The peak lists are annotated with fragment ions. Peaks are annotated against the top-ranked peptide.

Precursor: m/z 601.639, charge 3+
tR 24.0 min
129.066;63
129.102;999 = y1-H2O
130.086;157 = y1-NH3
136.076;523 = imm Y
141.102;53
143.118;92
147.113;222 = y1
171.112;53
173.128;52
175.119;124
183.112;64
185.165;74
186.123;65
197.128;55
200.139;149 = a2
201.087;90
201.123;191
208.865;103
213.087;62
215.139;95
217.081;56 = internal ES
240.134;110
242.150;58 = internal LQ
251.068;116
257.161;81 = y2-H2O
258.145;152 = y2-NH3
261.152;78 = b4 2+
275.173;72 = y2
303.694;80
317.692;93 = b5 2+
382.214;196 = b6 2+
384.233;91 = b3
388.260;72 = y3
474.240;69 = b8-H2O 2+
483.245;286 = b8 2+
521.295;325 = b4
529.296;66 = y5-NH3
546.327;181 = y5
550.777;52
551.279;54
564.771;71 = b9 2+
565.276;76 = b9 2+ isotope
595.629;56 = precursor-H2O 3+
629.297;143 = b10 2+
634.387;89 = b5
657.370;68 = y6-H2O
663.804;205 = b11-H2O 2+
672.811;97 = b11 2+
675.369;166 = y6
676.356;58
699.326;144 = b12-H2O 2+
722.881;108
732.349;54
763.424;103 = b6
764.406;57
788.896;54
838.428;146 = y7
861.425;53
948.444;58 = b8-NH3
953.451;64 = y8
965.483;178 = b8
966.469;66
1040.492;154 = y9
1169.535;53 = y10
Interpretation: NLRHLESDYESALQK
Posterior probability: 99%
Other possibilities: none
PTMs: none
Molecular formula: C77H123N23O27
Theoretical neutral mass: 1801.8959 Da
Intensity explained: 73%
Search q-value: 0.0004
From protein: Uncharacterized protein (pdam_00001018, A0A3M6T619)

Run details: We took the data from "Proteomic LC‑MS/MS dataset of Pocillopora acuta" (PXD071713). Source species: Pocillopora acuta. Sample conditions: material: whole larvae (pool of 10); time: planula larva. The protease used was trypsin. Setup: Q Exactive HF, HCD.